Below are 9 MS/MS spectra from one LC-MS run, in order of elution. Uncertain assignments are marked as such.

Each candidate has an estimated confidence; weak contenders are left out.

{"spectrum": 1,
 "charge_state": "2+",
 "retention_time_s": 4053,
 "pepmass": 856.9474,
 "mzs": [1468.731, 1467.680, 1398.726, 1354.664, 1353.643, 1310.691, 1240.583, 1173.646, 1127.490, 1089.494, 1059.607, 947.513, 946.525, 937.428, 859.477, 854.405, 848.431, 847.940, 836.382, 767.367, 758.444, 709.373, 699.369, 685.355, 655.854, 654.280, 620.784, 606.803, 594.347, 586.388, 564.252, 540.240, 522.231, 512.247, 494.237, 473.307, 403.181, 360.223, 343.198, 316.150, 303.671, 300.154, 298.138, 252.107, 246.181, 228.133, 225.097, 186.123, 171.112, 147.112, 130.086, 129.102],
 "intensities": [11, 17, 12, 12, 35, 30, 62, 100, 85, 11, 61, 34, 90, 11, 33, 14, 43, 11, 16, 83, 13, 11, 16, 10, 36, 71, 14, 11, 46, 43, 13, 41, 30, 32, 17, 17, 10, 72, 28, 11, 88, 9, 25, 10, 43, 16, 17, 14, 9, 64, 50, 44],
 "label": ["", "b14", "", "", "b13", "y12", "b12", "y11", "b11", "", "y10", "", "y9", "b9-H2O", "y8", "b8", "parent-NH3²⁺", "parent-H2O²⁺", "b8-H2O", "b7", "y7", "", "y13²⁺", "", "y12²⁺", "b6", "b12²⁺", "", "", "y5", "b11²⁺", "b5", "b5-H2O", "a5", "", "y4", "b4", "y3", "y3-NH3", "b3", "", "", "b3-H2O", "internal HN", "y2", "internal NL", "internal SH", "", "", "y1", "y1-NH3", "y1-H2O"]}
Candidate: N[Deamidated]SLSHNLSTGDLLNVK, 0.99
Calculated mass: 1711.8741 Da; Precursor error: +3.6 ppm; Intensity explained: 83%; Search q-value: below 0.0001; Taxon: Streptococcus mutans

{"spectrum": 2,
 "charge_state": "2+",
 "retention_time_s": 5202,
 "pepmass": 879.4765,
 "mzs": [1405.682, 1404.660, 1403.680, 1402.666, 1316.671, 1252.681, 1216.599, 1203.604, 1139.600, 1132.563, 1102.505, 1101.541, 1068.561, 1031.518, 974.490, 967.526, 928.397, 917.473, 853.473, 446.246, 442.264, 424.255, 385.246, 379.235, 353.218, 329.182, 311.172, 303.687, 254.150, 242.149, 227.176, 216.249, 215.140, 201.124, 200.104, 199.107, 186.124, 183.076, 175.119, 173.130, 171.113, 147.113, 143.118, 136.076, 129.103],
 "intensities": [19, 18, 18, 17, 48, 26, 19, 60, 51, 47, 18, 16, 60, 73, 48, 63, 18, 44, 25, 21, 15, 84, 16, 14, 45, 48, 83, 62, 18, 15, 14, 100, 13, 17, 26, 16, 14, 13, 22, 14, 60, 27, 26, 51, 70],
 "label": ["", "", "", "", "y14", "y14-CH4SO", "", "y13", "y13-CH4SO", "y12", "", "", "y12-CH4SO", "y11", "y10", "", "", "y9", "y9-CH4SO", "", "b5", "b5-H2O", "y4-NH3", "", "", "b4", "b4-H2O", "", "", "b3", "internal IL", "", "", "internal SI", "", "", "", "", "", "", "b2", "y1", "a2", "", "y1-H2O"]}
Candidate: GIASILATGGPGM[Oxidation]VN[Deamidated]AALK, 0.85
Calculated mass: 1756.9393 Da; Precursor error: -0.5 ppm; Intensity explained: 60%; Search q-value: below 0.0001; Taxon: Streptococcus mutans

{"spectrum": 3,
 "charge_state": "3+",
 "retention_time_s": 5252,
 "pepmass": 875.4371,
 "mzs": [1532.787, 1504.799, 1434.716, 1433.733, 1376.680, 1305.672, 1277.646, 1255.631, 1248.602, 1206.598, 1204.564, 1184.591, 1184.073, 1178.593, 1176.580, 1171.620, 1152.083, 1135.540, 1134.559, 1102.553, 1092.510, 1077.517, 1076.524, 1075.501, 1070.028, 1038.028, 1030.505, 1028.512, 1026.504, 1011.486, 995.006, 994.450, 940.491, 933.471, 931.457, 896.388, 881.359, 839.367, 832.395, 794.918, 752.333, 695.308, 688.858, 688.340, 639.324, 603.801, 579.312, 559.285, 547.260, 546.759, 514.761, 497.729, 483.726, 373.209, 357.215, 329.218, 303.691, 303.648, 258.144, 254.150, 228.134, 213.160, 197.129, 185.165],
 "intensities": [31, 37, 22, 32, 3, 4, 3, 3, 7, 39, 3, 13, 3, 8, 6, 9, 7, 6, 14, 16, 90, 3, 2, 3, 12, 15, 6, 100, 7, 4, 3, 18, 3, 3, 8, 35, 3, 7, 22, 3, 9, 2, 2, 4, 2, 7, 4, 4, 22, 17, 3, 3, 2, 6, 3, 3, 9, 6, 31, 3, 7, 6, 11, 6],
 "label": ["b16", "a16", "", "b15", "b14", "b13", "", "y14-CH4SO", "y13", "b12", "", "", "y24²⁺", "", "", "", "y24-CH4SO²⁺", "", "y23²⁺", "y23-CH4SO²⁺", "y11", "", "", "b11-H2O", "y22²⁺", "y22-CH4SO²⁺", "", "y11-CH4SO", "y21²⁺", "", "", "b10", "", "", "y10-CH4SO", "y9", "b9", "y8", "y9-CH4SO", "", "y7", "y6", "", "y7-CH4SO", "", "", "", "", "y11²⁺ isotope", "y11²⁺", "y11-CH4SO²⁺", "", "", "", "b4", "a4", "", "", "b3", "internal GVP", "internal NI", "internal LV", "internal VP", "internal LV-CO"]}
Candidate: SGLVESGDNIVIVAGVPVGSGGTNTM[Oxidation]R + a sodium ion in place of a proton (+21.982 Da) (site open), 0.90
Taxon: Streptococcus mutans

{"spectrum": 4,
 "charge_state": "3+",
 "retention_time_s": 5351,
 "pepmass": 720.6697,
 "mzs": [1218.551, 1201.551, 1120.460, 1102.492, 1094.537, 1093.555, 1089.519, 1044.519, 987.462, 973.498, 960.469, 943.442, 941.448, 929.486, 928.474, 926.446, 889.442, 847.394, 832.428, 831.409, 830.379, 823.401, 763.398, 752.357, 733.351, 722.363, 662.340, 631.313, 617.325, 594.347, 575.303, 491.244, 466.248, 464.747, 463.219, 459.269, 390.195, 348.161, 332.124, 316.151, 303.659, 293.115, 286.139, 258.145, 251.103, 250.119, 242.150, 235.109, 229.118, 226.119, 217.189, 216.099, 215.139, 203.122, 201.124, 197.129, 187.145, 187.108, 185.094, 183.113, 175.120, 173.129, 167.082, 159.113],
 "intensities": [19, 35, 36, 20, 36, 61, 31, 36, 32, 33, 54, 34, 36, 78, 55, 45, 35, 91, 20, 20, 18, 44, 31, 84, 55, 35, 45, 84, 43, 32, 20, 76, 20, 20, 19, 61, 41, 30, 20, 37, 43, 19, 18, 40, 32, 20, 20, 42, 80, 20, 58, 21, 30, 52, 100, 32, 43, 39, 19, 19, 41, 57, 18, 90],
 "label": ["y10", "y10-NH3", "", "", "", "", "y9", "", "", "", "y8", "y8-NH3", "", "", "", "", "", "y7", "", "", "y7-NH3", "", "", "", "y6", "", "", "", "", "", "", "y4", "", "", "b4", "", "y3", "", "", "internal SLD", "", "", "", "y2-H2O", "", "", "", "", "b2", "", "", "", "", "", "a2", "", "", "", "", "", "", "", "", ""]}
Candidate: IDFSLDSYEELNNQTNEK isolated at M+1, 0.99
Calculated mass: 2157.9702 Da; Intensity explained: 28%; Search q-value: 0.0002; Taxon: Streptococcus mutans

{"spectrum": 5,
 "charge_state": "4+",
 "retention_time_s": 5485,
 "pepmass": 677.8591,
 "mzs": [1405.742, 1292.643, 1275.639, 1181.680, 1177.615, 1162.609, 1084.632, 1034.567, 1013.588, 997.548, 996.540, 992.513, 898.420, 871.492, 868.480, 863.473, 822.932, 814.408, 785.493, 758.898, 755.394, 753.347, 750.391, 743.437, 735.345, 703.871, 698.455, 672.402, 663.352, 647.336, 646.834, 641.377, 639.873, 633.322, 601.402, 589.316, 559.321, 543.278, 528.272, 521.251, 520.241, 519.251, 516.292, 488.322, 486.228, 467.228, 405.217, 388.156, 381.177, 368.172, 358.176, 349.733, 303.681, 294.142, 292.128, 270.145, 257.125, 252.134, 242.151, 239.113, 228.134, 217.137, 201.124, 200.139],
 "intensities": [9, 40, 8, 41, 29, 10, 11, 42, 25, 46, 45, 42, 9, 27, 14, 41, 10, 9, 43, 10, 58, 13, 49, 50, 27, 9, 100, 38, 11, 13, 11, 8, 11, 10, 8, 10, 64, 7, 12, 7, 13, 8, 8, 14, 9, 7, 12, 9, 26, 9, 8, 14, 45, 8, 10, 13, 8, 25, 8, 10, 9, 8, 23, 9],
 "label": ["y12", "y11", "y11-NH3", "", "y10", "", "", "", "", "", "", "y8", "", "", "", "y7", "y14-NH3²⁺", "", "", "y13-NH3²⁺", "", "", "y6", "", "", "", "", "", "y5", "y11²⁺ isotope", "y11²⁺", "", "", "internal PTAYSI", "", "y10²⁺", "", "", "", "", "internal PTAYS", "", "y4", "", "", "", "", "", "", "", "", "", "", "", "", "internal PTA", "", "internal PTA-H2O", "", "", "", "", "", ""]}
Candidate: ALPTAYSIASAQQLN[Deamidated]GKELSFNNIR isolated at M+1, 0.90
Calculated mass: 2706.3977 Da; Intensity explained: 26%; Taxon: Streptococcus mutans

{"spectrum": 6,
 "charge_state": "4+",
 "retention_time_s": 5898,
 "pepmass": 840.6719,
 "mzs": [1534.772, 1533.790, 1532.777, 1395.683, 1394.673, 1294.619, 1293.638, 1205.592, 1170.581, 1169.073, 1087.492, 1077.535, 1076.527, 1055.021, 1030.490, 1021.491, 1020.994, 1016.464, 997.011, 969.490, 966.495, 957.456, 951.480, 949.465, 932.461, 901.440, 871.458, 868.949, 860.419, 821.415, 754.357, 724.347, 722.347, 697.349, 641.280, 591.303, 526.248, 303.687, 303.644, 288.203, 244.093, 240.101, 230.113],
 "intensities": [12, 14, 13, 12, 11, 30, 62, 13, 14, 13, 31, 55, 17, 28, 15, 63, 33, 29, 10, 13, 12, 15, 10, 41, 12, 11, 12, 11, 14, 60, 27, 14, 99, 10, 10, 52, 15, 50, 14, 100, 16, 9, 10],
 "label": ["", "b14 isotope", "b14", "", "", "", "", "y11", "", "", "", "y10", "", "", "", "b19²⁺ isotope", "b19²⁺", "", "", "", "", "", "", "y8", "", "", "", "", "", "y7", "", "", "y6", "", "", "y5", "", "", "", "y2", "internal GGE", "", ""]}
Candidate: MGLTSEILRDTAMIHGGEQLQGAQVMSTDLR isolated at M+1, 0.85
Calculated mass: 3357.6479 Da; Intensity explained: 50%; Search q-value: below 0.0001; Taxon: Streptococcus mutans

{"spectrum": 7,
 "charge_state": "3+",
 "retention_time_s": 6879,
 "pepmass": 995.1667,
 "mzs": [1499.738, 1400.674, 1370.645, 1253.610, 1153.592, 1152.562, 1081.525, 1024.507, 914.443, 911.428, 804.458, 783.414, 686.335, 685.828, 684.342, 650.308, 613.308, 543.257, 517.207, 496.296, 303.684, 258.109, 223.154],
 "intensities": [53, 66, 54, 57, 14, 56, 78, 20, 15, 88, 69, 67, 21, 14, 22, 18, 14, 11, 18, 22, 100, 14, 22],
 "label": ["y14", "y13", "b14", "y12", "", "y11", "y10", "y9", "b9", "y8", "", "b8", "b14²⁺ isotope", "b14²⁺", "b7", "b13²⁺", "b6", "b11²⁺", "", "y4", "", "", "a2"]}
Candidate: HIGAYAAVMNGVDAIVFTAGIGENDAHIR isolated at M+1, 0.99
Calculated mass: 2981.4818 Da; Intensity explained: 76%; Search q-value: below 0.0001; Taxon: Streptococcus mutans

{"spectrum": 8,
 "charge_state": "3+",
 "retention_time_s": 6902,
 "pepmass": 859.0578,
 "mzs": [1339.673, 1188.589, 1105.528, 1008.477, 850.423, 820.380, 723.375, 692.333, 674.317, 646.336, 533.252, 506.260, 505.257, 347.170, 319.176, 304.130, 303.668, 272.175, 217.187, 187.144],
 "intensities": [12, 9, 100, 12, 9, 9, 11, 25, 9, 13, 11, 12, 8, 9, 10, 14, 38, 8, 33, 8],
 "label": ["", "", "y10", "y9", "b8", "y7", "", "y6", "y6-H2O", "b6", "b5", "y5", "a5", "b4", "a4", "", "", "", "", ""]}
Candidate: AAGFWIFGTDMN[Deamidated]GTPSTQWNTSGK, 0.80; alternatively AAGFWIFGTDMNGTPSTQWNTSGK isolated at M+1, 0.05
The extra dalton could be deamidation or an isotope peak.
Taxon: Streptococcus mutans

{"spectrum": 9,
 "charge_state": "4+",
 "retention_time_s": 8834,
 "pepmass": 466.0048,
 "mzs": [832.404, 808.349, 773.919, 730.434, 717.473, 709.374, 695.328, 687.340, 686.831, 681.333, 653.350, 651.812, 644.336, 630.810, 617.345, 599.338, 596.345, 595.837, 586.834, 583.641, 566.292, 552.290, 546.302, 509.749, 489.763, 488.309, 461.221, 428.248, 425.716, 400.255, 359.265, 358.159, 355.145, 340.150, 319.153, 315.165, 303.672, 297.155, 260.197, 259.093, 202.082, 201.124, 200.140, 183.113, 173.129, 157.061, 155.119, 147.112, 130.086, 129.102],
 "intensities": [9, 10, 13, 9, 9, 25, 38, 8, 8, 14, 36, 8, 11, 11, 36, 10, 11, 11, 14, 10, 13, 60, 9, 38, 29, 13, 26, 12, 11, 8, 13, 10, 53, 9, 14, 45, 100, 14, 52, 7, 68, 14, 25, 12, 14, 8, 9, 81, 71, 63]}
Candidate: none found

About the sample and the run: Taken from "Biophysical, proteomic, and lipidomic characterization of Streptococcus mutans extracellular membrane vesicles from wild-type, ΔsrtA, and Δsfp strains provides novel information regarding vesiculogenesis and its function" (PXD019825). The sample comes from Streptococcus mutans serotype C. Experimental condition: material: cytoplasmic membrane; medium: Terleckyj defined medium; genotype: wild type. The sample was digested using trypsin. Measurements were performed with Q Exactive HF as the instrument.